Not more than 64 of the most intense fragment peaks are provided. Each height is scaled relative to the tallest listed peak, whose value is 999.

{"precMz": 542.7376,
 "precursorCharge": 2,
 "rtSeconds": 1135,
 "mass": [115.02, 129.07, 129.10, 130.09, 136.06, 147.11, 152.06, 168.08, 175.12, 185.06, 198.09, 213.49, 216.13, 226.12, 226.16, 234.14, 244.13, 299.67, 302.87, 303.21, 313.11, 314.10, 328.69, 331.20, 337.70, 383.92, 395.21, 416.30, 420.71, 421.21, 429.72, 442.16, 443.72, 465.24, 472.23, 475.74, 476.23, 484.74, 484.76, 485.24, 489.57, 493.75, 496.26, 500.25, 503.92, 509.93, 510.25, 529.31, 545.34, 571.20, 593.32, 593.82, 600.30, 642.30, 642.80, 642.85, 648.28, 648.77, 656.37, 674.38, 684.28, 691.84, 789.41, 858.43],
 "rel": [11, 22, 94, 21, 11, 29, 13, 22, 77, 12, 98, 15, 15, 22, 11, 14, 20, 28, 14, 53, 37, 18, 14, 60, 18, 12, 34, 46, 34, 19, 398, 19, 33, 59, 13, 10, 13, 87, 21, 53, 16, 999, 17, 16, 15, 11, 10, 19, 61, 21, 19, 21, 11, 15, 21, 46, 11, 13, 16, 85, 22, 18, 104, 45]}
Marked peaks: 175.12: y1 +R, 303.21: y2 +K, 416.30: y3 +I, 545.34: y4 +E, 674.38: y5 +E, 337.70: y5++, 789.41: y6 +D, 395.21: y6++, 129.07: b2 +GA, 656.37: y5-H2O, 328.69: y5-H2O++, 858.43: y7-H3PO4, 429.72: y7-H3PO4++, 465.24: y8-H3PO4++, 198.09: b3-H3PO4, 313.11: b4-H3PO4, 442.16: b5-H3PO4, 571.20: b6-H3PO4, 684.28: b7-H3PO4, 493.75: precursor-H3PO4++
Possible sequences: {"GAS[+79.9663]DEEIKR": "99%"}
Chemical formula: C40H70N13O20P
Calculated mass: 1083.4598 Da
Share of listed intensity explained: 69%
Backbone bonds with an ion: 7 of 8
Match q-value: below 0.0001
Neutral mass: 1083.461 Da
Residues whose order the peaks leave open: G1-A2

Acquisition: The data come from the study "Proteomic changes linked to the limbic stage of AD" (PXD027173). The material is from Homo sapiens. Postmortem brain regions affected in the limbic stage of Alzheimer's disease (Braak III-IV) were compared with control brains by global proteomics, acetylation stoichiometry and phosphoproteomics. The regions are total hippocampus, CA1, entorhinal cortex and perirhinal cortex. Only 7 runs are deposited here, all from Alzheimer's disease tissue, mostly phosphoproteome runs. Sample conditions: material: brain tissue, entorhinal cortex; clinical group: Alzheimer's disease (Braak stage III-IV); extract: Fe(III)-IMAC phosphopeptide enrichment. For digestion, trypsin was used. Instrument = Q Exactive HF; fragmentation = HCD.